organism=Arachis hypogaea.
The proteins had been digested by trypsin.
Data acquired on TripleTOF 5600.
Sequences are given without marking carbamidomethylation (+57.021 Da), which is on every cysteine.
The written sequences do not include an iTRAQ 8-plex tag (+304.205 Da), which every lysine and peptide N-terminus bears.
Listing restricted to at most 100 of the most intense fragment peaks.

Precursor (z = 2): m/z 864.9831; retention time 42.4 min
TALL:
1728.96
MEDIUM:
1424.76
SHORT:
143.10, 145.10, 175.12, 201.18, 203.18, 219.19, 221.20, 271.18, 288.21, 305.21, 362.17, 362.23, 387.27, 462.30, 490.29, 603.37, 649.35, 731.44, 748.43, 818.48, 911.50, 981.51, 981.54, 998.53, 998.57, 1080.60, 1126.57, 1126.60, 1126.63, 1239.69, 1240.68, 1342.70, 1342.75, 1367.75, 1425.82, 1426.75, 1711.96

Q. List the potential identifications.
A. GQIQSYVFDVIR (very strong, 99%)

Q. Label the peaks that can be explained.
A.
y1 175.12
y2-NH3 271.18
y2 288.21
whole tag 305.21
b1 362.23
y3 387.27
a2 462.30
b2 490.29
b3 603.37
b4 731.44
y6 748.43
b5 818.48
y7 911.50
y8-NH3 981.51
b6 981.54
y8 998.53
b7 1080.60
y9 1126.60
y10 1239.69
b9 1342.70
y11 1367.75
precursor 1728.96

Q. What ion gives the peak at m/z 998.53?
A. Identity of m/z 998.53: y8 - the last 8 residues (SYVFDVIR), charge 1+.

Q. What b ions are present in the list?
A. b1, b2, b3, b4, b5, b6, b7 and b9.